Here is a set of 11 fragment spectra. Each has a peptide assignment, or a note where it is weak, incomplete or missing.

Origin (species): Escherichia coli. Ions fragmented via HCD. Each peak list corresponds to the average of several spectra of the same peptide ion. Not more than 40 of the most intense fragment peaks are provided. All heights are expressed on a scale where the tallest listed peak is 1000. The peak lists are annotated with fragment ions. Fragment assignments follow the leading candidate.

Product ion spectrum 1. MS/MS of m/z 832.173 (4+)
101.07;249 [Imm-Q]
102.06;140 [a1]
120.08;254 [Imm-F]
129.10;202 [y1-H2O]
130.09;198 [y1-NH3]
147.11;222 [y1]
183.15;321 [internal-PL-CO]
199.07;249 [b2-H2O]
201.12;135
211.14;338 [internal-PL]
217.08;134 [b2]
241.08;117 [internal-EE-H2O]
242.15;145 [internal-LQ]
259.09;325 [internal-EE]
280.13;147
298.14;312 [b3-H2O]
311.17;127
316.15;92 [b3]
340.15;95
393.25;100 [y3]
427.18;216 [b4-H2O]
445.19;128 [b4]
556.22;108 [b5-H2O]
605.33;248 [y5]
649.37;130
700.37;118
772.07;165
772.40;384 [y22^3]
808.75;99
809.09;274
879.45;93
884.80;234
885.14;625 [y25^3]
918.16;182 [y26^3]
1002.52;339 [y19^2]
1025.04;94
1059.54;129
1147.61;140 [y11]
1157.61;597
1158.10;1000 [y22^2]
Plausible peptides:
1. ESVEEVPLQPVN[+0.9840]PHSANRPPVVSDAAPDFVK (confidence 75%)
2. ESVEEVPLQPVNPHSAN[+0.9840]RPPVVSDAAPDFVK (confidence 10%)
Too few site-determining ions to place the modification firmly.
From protein: Probable pyruvate-flavodoxin oxidoreductase (ydbK, P52647); Protein's organism: Escherichia coli

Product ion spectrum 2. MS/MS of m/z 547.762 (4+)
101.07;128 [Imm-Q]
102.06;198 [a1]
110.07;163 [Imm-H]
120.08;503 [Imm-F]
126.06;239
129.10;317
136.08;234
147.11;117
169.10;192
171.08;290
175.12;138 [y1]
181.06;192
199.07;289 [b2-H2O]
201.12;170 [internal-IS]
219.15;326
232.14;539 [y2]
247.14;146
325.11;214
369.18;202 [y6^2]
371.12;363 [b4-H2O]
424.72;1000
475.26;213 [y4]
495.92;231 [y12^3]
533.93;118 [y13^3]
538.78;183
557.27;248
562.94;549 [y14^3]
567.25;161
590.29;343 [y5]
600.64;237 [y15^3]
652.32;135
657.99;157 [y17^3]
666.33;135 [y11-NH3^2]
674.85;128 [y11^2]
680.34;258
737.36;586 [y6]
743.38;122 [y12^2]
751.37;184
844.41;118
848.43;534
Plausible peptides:
1. ESGDISNHQIEQIFDKDGR (confidence 99%)
Calculated monoisotopic mass: 2187.0192 Da

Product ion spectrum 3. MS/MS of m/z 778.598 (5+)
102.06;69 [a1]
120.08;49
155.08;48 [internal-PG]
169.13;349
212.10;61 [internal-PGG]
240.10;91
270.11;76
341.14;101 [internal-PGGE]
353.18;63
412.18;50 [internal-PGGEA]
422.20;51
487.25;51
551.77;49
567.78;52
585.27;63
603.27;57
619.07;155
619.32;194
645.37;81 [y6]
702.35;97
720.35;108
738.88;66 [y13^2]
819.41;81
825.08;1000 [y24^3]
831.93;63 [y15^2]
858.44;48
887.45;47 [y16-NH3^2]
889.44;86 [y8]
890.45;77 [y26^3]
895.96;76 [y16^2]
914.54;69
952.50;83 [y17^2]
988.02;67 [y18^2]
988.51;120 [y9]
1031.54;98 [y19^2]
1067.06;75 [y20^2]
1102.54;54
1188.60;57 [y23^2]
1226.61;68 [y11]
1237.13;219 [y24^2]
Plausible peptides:
1. EQ[+0.9840]LSYVIGTEVPVPGGEASAIQSVHITHVEDAANTLR (confidence 85%)
2. EQLSYVIGTEVPVPGGEASAIQ[+0.9840]SVHITHVEDAANTLR (confidence 5%)
Too few site-determining ions to place the modification firmly.
Calculated monoisotopic mass: 3887.9541 Da; From protein: D-tagatose-1,6-bisphosphate aldolase subunit GatZ (gatZ, P0C8J8); Protein's organism: Escherichia coli

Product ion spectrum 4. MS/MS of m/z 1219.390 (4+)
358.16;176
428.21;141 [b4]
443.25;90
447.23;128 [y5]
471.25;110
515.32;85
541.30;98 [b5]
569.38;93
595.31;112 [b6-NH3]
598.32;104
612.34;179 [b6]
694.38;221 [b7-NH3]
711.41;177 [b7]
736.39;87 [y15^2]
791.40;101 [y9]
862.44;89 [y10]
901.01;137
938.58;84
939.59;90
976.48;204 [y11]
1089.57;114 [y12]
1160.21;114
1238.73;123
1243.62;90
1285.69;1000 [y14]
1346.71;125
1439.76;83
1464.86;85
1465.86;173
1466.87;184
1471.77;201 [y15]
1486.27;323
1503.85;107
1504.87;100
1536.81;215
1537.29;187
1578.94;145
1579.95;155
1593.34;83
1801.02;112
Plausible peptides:
1. EANLIAVPGC[+57.0215]YPTAAQLALKPLIDADLLDLN[+0.9840]QWPVINATSGVSGAGR (confidence 60%)

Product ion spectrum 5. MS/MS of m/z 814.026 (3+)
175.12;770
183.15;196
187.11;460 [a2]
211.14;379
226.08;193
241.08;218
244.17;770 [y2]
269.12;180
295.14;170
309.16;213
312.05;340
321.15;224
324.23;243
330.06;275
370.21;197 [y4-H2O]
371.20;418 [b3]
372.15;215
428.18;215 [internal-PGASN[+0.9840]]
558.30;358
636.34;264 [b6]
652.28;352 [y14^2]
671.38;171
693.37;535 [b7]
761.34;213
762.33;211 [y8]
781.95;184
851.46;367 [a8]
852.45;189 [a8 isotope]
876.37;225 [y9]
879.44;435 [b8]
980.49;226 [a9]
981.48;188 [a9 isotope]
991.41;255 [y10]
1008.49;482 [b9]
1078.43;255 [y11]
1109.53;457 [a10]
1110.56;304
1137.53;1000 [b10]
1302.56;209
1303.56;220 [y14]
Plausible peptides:
1. DVRPPAGWEEPGASN[+0.9840]NSGDN[+0.9840]GSPK (confidence 65%)
2. DVRPPAGWEEPGASN[+0.9840]N[+0.9840]SGDNGSPK (confidence 20%)
Too few site-determining ions to place the modification firmly.
From protein: ATP-dependent zinc metalloprotease FtsH (ftsH, P0AAI3); Protein's organism: Escherichia coli

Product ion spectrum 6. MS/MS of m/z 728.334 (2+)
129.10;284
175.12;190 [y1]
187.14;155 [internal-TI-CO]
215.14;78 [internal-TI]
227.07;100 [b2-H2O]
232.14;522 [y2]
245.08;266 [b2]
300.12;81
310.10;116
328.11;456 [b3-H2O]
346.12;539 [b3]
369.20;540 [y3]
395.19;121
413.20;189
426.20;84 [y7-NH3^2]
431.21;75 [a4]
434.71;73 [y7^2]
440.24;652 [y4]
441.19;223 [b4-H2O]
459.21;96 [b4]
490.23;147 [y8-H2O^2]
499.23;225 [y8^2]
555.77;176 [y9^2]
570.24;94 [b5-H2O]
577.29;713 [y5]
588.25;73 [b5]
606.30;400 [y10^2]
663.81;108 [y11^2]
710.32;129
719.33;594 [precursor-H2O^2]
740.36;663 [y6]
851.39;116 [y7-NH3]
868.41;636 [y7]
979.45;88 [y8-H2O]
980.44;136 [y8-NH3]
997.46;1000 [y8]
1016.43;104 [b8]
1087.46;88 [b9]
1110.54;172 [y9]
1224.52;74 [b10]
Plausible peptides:
1. EDTIEQYHAHGR (confidence 99%)
Calculated monoisotopic mass: 1454.6539 Da; From protein: Argininosuccinate synthase (argG, P0A6E4); Protein's organism: Escherichia coli

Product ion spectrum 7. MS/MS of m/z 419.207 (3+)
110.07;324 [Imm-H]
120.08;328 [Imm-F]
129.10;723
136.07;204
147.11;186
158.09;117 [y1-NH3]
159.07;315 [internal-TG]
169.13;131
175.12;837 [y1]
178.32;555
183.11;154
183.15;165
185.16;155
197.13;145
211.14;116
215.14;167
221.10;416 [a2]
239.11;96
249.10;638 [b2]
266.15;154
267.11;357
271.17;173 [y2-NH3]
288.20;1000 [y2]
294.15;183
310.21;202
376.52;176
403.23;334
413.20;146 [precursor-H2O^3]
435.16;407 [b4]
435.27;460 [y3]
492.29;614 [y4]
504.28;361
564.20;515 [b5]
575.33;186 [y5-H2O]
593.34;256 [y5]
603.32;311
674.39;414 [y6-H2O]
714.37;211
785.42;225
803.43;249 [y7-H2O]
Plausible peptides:
1. E[-18.0106]HN[+0.9840]AEVTGFIR (confidence 99%)
Calculated monoisotopic mass: 1254.5993 Da; From protein: Elongation factor Ts (tsf, P0A6P1); Protein's organism: Escherichia coli

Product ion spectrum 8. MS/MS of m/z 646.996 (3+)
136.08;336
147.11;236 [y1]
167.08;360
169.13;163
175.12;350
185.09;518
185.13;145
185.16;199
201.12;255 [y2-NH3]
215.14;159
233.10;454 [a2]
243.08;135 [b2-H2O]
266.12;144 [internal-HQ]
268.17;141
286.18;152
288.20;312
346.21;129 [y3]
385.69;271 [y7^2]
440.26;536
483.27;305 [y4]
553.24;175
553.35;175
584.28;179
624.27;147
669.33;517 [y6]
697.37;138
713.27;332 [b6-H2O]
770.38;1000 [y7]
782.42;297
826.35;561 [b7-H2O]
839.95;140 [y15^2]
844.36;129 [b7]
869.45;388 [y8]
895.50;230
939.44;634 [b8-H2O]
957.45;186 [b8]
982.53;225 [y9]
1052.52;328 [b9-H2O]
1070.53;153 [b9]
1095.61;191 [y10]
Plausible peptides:
1. EMGFEHLLLVTGEHQAK (confidence 99%)
Calculated monoisotopic mass: 1937.9669 Da; From protein: 2-iminoacetate synthase (thiH, P30140); Protein's organism: Escherichia coli

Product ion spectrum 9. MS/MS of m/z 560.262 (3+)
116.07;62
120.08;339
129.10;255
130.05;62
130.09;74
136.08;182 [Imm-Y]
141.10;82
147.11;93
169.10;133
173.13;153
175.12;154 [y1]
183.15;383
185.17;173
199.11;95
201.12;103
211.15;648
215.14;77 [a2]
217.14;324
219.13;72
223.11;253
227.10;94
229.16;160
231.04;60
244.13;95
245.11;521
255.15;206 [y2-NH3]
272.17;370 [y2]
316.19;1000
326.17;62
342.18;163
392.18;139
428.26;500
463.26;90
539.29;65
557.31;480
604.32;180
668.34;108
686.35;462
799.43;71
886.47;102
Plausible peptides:
1. ELGGNYYSDPDVPPR (confidence 60%)

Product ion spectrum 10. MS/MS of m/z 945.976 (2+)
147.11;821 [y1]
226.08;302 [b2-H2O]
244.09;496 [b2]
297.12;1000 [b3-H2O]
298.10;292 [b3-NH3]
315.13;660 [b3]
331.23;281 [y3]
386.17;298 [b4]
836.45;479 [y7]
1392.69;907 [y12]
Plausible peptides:
1. ENAALN[+0.9840]DVQVEVNYAIK (confidence 90%)
Calculated monoisotopic mass: 1889.9371 Da; From protein: N-acetylneuraminic acid outer membrane channel protein NanC (nanC, P69856); Protein's organism: Escherichia coli

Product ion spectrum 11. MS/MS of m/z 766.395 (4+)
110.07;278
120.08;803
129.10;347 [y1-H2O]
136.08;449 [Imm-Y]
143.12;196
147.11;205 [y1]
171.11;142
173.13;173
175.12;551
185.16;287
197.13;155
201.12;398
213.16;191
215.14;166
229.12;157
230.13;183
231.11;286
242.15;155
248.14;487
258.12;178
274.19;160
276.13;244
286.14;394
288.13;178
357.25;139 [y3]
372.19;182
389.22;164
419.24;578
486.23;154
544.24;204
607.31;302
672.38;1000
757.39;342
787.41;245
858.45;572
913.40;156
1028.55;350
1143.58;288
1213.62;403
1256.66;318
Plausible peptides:
1. EPGAALETSAANAGQISPGYAAPWAAPGVPLK (confidence 60%)